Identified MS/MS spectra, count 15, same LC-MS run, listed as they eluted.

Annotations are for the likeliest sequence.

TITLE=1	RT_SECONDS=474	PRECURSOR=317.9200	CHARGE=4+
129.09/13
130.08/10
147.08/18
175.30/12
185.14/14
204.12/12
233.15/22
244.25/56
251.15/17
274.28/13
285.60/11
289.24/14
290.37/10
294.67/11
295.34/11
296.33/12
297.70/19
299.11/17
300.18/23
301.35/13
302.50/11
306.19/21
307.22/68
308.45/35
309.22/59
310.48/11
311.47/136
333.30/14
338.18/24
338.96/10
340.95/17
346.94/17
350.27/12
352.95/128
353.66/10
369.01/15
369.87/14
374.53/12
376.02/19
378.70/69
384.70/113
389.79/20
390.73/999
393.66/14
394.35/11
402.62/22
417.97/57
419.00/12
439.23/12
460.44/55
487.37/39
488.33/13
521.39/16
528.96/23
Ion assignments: 487.37 y4 | 244.25 y4 2+ | 338.18 y6 2+ | 460.44 y8 2+ | 528.96 y9 2+ | 352.95 y9 3+ | 390.73 y10 3+ | 233.15 b4 2+ | 384.70 y10-H2O 3+ | 488.33 y4 isotope
Peptide candidates:
  VIHDESTPSRK (confidence 99%)
Chemical formula: C53H89N17O19; Stretches of unproven order: S6-T7, P8-K11

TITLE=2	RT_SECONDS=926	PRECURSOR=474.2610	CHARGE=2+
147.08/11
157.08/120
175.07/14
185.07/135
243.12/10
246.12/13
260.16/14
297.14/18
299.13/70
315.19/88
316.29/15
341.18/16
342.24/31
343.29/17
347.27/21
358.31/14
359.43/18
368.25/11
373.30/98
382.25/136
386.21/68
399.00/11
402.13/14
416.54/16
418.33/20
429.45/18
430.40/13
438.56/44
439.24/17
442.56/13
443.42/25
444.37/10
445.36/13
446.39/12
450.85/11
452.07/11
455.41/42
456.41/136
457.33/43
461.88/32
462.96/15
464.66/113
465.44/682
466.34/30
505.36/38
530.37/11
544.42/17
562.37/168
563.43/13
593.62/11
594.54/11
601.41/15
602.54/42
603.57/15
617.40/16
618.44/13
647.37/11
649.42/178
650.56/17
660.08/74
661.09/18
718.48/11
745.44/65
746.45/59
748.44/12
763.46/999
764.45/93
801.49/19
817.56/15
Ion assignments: 347.27 y3 | 418.33 y4 | 505.36 y5 | 562.37 y6 | 649.42 y7 | 763.46 y8 | 382.25 y8 2+ | 185.07 b2 | 299.13 b3 | 386.21 b4 | 443.42 b5 | 745.44 y8-H2O | 373.30 y8-H2O 2+ | 157.08 a2 | 465.44 prec-H2O 2+ | 563.43 y6 isotope | 650.56 y7 isotope | 764.45 y8 isotope
Peptide candidates:
  AINSGSASLK (confidence 99%)
Chemical formula: C39H70N12O15; Stretches of unproven order: A1-I2, S8-K10

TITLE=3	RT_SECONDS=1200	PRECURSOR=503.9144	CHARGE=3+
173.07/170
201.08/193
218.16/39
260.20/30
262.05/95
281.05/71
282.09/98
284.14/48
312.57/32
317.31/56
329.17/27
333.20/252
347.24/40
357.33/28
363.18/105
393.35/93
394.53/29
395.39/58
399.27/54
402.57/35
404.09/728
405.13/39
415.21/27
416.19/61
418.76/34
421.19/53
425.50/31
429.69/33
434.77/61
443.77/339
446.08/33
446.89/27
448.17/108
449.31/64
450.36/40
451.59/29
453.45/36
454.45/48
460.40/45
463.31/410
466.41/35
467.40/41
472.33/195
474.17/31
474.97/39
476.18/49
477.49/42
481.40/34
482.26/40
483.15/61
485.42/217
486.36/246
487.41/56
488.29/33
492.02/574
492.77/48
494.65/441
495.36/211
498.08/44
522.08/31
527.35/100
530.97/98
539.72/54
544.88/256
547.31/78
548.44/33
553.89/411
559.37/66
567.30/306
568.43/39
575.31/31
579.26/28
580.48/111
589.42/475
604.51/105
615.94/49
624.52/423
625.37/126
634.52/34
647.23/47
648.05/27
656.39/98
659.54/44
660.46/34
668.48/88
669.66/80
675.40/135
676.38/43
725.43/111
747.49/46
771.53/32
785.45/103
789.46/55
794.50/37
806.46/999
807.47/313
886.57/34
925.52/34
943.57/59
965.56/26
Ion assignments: 262.05 y2 | 333.20 y3 | 404.09 y4 | 567.30 y5 | 725.43 y7 | 363.18 y7 2+ | 492.02 y9 2+ | 399.27 b3 | 527.35 b4 | 656.39 b5 | 785.45 b6 | 393.35 b6 2+ | 886.57 b7 | 443.77 b7 2+ | 943.57 b8 | 472.33 b8 2+ | 553.89 b9 2+ | 589.42 b10 2+ | 463.31 b8-H2O 2+ | 544.88 b9-H2O 2+ | 580.48 b10-H2O 2+ | 624.52 y6 or b11 2+ | 668.48 b12 2+ or y12-H2O 2+ | 405.13 y4 isotope | 568.43 y5 isotope
Peptide candidates:
  REIQEETGYAASR (confidence 99%)
Chemical formula: C62H100N20O24; Stretches of unproven order: R1-I3, S12-R13

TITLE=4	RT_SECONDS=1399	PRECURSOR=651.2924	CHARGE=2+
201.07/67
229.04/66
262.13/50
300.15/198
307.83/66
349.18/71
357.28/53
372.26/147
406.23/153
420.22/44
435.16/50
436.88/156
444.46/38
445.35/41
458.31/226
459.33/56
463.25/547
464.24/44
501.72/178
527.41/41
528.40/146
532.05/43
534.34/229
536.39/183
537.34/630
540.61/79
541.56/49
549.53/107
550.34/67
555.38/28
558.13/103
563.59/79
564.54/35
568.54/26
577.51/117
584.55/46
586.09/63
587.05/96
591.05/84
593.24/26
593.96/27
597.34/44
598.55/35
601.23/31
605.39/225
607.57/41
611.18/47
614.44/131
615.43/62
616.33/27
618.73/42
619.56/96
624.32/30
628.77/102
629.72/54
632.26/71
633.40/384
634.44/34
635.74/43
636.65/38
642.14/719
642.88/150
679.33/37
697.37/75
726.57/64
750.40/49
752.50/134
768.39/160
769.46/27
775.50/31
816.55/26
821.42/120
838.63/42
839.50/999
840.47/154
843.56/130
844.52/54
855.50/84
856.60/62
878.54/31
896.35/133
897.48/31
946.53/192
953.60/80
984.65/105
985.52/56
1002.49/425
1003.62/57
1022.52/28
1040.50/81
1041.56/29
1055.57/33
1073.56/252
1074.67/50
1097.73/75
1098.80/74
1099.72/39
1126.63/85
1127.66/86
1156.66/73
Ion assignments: 262.13 y2 | 349.18 y3 | 406.23 y4 | 534.34 y6 | 605.39 y7 | 752.50 y8 | 839.50 y9 | 1002.49 y10 | 501.72 y10 2+ | 1073.56 y11 | 537.34 y11 2+ | 300.15 b3 | 550.34 b5 | 697.37 b6 | 768.39 b7 | 896.35 b9 | 953.60 b10 | 1040.50 b11 | 1127.66 b12 | 1055.57 y11-H2O | 679.33 b6-H2O | 750.40 b7-H2O | 1022.52 b11-H2O | 463.25 y5 or b4 | 821.42 b8-H2O or y9-H2O | 642.14 prec-H2O 2+ | 769.46 b7 isotope | 840.47 y9 isotope | 897.48 b9 isotope | 1003.62 y10 isotope | 1041.56 b11 isotope | 1074.67 y11 isotope
Peptide candidates:
  DIAYSM[+15.9949]AAGGSSR (confidence 99%)
Chemical formula: C52H84N16O21S; Stretches of unproven order: D1-I2, A8-G9

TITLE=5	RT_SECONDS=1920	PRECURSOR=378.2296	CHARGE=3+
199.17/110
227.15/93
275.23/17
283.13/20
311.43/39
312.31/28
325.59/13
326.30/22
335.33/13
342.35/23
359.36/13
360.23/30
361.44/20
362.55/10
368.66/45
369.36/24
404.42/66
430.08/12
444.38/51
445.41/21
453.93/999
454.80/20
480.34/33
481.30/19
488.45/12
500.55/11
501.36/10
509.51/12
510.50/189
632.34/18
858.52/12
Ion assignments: 404.42 y7 2+ | 453.93 y8 2+ | 510.50 y9 2+ | 227.15 b2 | 326.30 b3 | 858.52 b8 | 444.38 y4-NH3 | 199.17 a2 | 445.41 y4-NH3 isotope
Peptide candidates:
  LLVFAQADKK (confidence 90%)
Chemical formula: C53H89N13O14; Stretches of unproven order: F4-D8

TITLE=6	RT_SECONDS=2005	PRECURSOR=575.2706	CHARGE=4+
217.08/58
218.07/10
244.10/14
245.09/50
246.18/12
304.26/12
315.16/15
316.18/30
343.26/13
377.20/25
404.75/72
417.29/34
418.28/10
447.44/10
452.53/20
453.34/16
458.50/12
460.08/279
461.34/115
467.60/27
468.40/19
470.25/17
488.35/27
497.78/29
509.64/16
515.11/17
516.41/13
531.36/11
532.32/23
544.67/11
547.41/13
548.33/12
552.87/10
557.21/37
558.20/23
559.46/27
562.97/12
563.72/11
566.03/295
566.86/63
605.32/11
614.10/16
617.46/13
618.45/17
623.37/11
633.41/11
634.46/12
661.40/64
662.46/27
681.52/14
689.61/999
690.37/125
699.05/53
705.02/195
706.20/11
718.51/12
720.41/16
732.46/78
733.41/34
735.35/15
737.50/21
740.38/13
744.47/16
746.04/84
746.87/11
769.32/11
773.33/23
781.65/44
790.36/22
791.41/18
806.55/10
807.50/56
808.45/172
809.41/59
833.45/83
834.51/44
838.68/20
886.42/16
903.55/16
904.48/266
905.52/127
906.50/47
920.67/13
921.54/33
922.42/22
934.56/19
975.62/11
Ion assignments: 689.61 y11 2+ | 746.04 y12 2+ | 781.65 y13 2+ | 705.02 y18 3+ | 808.45 b8 | 921.54 b9 | 461.34 b9 2+ | 790.36 b8-H2O | 904.48 b9-NH3 | 460.08 b5 or y11 3+ | 809.41 b8 isotope | 905.52 b9-NH3 isotope | 922.42 b9 isotope
Peptide candidates:
  SVGSEYNALPNAEEKQNYER (confidence 99%)
Chemical formula: C97H148N28O37; Stretches of unproven order: S1-V2, G3-N7, P10-R20

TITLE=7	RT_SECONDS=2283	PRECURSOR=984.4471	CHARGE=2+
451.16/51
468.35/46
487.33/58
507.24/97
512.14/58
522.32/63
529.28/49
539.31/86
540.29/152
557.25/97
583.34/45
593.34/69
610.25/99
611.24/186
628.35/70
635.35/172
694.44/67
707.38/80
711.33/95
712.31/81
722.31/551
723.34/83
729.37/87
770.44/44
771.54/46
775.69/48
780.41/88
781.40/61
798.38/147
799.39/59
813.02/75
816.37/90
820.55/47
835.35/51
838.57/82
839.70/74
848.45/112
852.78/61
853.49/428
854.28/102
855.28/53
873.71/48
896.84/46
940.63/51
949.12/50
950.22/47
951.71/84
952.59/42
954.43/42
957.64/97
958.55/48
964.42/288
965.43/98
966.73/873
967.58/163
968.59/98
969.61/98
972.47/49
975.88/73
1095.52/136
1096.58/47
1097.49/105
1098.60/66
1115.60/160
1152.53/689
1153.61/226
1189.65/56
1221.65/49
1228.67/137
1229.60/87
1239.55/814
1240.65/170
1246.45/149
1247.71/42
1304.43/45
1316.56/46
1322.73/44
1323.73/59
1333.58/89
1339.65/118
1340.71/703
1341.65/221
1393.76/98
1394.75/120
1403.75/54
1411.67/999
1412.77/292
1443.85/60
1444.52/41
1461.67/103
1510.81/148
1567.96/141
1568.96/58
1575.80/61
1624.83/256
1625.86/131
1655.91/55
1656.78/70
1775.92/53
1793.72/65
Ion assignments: 507.24 y4 | 635.35 y5 | 722.31 y6 | 853.49 y7 | 1095.52 y9 | 1152.53 y10 | 1239.55 y11 | 1340.71 y12 | 1411.67 y13 | 1510.81 y14 | 1624.83 y16 | 813.02 y16 2+ | 848.45 y17 2+ | 949.12 y19 2+ | 557.25 b7 | 628.35 b8 | 729.37 b9 | 816.37 b10 | 1115.60 b13 | 1333.58 b15 | 1461.67 b16 | 1575.80 b17 | 1793.72 b19 | 835.35 y7-H2O | 964.42 y8-H2O | 1221.65 y11-H2O | 1322.73 y12-H2O | 1393.76 y13-H2O | 1394.75 y13-NH3 | 539.31 b7-H2O | 540.29 b7-NH3 | 610.25 b8-H2O | 611.24 b8-NH3 | 711.33 b9-H2O | 798.38 b10-H2O | 969.61 b12-NH3 | 1097.49 b13-H2O | 1228.67 b14-H2O | 1316.56 b15-NH3 | 1443.85 b16-H2O | 1775.92 b19-H2O | 529.28 a7 | 723.34 y6 isotope | 1096.58 y9 isotope | 1153.61 y10 isotope | 1240.65 y11 isotope | 1341.65 y12 isotope | 1412.77 y13 isotope | 1625.86 y16 isotope
Peptide candidates:
  ASNAGGVATSGLEMSQNSMR (confidence 99%)
Chemical formula: C76H130N26O31S2; Stretches of unproven order: S2-N3, L12-E13, S18-M19

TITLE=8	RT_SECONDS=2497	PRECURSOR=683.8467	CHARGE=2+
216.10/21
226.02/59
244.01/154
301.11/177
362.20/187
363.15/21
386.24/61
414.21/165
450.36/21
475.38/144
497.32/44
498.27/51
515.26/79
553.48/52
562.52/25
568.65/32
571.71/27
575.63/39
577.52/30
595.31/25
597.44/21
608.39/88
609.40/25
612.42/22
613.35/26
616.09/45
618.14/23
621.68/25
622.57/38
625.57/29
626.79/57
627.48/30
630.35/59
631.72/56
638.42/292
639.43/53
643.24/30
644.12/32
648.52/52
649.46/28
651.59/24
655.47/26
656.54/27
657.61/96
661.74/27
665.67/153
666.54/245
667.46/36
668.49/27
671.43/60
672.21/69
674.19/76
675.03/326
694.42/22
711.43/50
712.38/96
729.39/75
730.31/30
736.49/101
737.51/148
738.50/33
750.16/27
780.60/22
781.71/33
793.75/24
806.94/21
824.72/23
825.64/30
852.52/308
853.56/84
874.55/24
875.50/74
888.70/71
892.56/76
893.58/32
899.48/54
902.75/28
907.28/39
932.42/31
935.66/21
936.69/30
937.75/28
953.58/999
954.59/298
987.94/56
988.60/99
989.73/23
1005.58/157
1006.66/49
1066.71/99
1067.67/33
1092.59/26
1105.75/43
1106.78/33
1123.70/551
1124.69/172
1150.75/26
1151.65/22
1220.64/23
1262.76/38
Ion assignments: 362.20 y3 | 475.38 y4 | 638.42 y5 | 737.51 y6 | 852.52 y7 | 953.58 y8 | 1066.71 y9 | 1123.70 y10 | 244.01 b2 | 301.11 b3 | 414.21 b4 | 515.26 b5 | 630.35 b6 | 729.39 b7 | 892.56 b8 | 1005.58 b9 | 1092.59 b10 | 1220.64 b11 | 1105.75 y10-H2O | 497.32 b5-H2O | 498.27 b5-NH3 | 612.42 b6-H2O | 613.35 b6-NH3 | 711.43 b7-H2O | 712.38 b7-NH3 | 874.55 b8-H2O | 875.50 b8-NH3 | 988.60 b9-NH3 | 216.10 a2 | 386.24 a4 | 675.03 prec-H2O 2+ | 363.15 y3 isotope | 639.43 y5 isotope | 730.31 b7 isotope | 738.50 y6 isotope | 853.56 y7 isotope | 893.58 b8 isotope | 954.59 y8 isotope | 989.73 b9-NH3 isotope | 1006.66 b9 isotope | 1067.67 y9 isotope | 1106.78 y10-H2O isotope | 1124.69 y10 isotope
Peptide candidates:
  NEGLTDVYLSQK (confidence 99%)
Chemical formula: C59H95N15O22; Stretches of unproven order: N1-E2

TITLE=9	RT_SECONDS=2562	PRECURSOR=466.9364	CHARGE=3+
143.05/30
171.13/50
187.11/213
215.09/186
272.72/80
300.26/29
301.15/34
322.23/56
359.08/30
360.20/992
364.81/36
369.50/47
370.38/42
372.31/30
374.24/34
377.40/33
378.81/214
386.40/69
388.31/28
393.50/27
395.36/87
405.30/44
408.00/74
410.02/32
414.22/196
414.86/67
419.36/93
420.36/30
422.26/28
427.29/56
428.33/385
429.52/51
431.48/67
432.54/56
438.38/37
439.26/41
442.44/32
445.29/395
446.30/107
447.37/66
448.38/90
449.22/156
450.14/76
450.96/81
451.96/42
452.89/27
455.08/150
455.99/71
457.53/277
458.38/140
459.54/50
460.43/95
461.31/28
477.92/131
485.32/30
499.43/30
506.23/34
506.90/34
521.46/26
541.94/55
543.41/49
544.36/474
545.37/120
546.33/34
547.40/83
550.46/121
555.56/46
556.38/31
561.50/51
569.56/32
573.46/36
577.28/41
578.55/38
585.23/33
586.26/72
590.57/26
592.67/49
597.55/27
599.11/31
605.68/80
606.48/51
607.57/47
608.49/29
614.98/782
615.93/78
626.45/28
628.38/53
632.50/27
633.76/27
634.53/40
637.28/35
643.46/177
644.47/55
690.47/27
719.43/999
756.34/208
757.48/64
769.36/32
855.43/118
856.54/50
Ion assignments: 388.31 y4 | 445.29 y5 | 544.36 y6 | 272.72 y6 2+ | 643.46 y7 | 450.96 y9 2+ | 301.15 b3 | 628.38 b6 | 756.34 b7 | 378.81 b7 2+ | 855.43 b8 | 428.33 b8 2+ | 477.92 b9 2+ | 419.36 b8-H2O 2+ | 446.30 y5 isotope | 545.37 y6 isotope | 644.47 y7 isotope | 757.48 b7 isotope | 856.54 b8 isotope
Peptide candidates:
  DGKVVEQVVGAVAK (confidence 99%)
Chemical formula: C61H107N17O20; Stretches of unproven order: D1-K3, A11-K14

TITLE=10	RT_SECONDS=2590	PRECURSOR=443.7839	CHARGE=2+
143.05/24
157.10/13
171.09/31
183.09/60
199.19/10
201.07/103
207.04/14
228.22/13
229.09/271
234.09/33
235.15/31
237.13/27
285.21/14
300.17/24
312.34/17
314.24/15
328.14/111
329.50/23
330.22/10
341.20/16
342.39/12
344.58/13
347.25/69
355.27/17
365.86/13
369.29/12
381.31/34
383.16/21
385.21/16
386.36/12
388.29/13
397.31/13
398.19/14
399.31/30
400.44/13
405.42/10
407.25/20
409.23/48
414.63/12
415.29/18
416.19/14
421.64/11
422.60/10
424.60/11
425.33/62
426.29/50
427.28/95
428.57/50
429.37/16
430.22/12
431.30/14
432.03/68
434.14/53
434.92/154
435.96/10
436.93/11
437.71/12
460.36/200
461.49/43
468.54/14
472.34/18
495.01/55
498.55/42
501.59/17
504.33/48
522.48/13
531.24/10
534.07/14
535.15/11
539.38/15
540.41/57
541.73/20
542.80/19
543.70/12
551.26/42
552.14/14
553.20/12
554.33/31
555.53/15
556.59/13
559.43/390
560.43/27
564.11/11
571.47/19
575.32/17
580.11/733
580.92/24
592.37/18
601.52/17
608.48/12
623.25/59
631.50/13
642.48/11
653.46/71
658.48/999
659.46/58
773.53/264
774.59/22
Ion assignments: 234.09 y2 | 347.25 y3 | 460.36 y4 | 559.43 y5 | 658.48 y6 | 773.53 y7 | 229.09 b2 | 328.14 b3 | 427.28 b4 | 540.41 b5 | 653.46 b6 | 409.23 b4-H2O | 201.07 a2 | 300.17 a3 | 399.31 a4 | 434.92 prec-H2O 2+ | 461.49 y4 isotope | 560.43 y5 isotope | 659.46 y6 isotope | 774.59 y7 isotope
Peptide candidates:
  IDVVILSK (confidence 99%)
Chemical formula: C41H75N9O12; Stretches of unproven order: S7-K8

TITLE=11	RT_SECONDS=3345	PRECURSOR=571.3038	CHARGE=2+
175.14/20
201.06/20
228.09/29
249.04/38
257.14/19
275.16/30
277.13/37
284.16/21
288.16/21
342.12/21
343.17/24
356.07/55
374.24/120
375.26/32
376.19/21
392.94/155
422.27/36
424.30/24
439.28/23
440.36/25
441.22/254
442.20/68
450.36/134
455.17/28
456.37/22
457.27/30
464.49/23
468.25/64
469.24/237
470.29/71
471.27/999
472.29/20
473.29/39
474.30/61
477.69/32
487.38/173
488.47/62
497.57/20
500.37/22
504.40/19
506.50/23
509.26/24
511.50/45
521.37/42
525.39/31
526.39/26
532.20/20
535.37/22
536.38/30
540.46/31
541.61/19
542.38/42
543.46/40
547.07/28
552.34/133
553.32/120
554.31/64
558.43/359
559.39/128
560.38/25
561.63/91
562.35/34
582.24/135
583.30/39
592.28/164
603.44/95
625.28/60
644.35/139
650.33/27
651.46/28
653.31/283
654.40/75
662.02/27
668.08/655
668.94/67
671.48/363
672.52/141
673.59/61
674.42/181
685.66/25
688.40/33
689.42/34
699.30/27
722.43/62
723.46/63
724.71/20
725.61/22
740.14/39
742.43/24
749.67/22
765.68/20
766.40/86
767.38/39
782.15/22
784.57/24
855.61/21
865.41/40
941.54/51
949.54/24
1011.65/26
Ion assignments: 175.14 y1 | 288.16 y2 | 474.30 y3 | 603.44 y4 | 674.42 y5 | 941.54 y8 | 471.27 y8 2+ | 201.06 b2 | 468.25 b5 | 668.08 b7 | 450.36 b5-H2O | 521.37 b6-H2O | 650.33 b7-H2O | 949.54 b9-H2O | 668.94 b7 isotope
Peptide candidates:
  EAPGLAEWIR (confidence 99%)
Chemical formula: C52H80N14O15; Stretches of unproven order: E1-A2, P3-L5

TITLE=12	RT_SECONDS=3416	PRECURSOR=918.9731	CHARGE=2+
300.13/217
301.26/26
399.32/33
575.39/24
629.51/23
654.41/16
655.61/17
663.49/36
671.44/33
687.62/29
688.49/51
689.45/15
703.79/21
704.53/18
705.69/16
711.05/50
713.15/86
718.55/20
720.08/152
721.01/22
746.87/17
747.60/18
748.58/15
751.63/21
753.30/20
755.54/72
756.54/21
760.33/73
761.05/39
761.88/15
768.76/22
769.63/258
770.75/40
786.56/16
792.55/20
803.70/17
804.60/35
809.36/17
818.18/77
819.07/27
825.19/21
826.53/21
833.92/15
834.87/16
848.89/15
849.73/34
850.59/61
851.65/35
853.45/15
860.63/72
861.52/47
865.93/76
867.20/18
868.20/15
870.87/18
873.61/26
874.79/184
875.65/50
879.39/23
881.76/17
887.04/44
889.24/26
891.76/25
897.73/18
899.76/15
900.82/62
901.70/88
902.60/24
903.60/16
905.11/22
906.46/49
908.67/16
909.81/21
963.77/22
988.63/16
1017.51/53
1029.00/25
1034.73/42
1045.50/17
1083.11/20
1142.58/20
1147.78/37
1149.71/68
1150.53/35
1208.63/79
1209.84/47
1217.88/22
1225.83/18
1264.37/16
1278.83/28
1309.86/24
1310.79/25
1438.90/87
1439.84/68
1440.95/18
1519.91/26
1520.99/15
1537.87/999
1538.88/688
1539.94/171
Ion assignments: 300.13 y3 | 399.32 y4 | 629.51 y6 | 1149.71 y11 | 575.39 b5 | 688.49 b6 | 860.63 b8 | 1208.63 b11 | 1309.86 b12 | 1438.90 b13 | 720.08 b13 2+ | 1537.87 b14 | 769.63 b14 2+ | 874.79 b16 2+ | 671.44 b6-NH3 | 1519.91 b14-H2O | 689.45 b6 isotope | 861.52 b8 isotope | 1150.53 y11 isotope | 1439.84 b13 isotope | 1520.99 b14-H2O isotope | 1538.88 b14 isotope
Peptide candidates:
  ISLM[+15.9949]NIGDKGYTEVPLA (confidence 98%)
Chemical formula: C81H133N19O27S; Stretches of unproven order: I1-N5, G7-D8, K9-Y11, P15-L16

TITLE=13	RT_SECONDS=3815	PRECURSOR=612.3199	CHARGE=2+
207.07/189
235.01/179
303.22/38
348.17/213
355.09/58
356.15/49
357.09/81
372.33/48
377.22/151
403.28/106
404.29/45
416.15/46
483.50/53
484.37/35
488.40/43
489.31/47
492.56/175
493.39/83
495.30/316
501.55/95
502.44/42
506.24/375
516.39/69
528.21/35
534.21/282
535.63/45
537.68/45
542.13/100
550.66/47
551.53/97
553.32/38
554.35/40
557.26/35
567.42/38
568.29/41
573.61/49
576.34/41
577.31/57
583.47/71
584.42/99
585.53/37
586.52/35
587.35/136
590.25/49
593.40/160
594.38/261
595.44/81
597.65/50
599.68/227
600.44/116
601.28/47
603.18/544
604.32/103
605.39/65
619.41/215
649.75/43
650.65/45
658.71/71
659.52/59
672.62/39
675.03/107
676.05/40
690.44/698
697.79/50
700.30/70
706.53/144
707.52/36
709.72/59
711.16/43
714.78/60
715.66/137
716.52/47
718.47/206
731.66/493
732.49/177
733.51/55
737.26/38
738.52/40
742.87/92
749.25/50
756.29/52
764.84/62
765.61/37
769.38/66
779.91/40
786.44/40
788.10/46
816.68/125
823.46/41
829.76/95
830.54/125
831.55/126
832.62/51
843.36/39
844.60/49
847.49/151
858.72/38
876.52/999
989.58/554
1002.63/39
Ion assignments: 377.22 y3 | 506.24 y4 | 619.41 y5 | 690.44 y6 | 876.52 y7 | 989.58 y8 | 495.30 y8 2+ | 235.01 b2 | 348.17 b3 | 534.21 b4 | 605.39 b5 | 718.47 b6 | 847.49 b7 | 489.31 y4-NH3 | 516.39 b4-H2O | 587.35 b5-H2O | 207.07 a2 | 603.18 prec-H2O 2+
Peptide candidates:
  SFLWALETEK (confidence 99%)
Chemical formula: C58H86N12O17; Stretches of unproven order: S1-F2, T8-K10

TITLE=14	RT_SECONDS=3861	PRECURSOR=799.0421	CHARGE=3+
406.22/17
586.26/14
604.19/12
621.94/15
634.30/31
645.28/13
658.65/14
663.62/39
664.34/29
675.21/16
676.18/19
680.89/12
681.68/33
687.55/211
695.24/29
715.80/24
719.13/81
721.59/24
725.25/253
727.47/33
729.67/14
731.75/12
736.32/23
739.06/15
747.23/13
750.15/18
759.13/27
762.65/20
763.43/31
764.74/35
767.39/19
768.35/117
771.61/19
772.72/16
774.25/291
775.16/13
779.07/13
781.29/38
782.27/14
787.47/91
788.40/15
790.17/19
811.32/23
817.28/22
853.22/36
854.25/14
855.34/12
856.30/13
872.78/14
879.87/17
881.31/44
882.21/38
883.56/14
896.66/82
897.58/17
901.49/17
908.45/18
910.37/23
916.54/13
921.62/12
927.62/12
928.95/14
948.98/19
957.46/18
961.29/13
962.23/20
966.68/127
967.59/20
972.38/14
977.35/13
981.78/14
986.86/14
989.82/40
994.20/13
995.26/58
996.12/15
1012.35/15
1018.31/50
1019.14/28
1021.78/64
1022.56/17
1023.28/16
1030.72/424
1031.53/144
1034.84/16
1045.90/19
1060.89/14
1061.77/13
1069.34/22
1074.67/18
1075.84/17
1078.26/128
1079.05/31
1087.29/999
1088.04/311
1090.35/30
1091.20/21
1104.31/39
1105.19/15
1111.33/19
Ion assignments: 634.30 y7 | 763.43 y8 | 881.31 b16 2+ | 966.68 b18 2+ | 1030.72 b20 2+ | 687.55 b20 3+ | 1087.29 b21 2+ | 725.25 b21 3+ | 774.25 b22 3+ | 1078.26 b21-H2O 2+ | 719.13 b21-H2O 3+
Peptide candidates:
  EEKEESKEAAEESGVEGLGALFG (confidence 99%)
Chemical formula: C101H159N25O42; Stretches of unproven order: E1-V15, G17-L18, G19-A20

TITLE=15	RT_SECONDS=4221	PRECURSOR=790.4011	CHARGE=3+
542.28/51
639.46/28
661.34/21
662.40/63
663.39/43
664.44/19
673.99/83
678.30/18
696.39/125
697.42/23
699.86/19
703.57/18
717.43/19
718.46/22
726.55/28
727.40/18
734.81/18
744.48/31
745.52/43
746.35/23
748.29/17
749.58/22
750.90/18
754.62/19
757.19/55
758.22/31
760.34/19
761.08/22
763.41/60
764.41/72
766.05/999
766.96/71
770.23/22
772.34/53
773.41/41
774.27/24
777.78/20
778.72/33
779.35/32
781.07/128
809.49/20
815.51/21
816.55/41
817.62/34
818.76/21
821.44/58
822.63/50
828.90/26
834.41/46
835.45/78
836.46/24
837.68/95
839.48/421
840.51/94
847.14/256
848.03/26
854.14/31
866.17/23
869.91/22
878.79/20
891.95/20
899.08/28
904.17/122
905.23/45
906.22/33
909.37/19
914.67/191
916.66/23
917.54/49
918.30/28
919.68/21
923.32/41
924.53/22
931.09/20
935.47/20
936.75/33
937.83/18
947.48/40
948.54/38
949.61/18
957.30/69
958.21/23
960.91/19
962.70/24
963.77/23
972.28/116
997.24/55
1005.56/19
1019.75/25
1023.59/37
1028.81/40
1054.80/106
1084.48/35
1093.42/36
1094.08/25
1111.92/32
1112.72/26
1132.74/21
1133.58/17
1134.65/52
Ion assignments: 696.39 y6 | 673.99 y11 2+ | 766.05 y13 2+ | 914.67 y16 2+ | 972.28 y17 2+ | 542.28 b5 | 839.48 b8 | 1023.59 b10 | 781.07 b14 2+ | 837.68 b15 2+ | 697.42 y6 isotope | 840.51 b8 isotope
Peptide candidates:
  AIEIDPSLPSPYYNLGSIYEK (confidence 99%)
Chemical formula: C110H165N23O35; Stretches of unproven order: A1-I4, P6-L8, P9-S10, P11-N14, G16-K21

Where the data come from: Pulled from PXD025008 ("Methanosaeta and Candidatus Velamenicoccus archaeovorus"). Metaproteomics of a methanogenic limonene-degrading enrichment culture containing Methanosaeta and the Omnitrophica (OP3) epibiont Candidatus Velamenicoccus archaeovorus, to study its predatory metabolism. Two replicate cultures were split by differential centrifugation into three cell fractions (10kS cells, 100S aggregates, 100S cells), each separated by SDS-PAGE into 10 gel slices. The proteins underwent trypsin digestion. Mass spectrometer LTQ Orbitrap Velos, fragmentation CID. Fragment masses are of low resolution, good to about 0.5 m/z.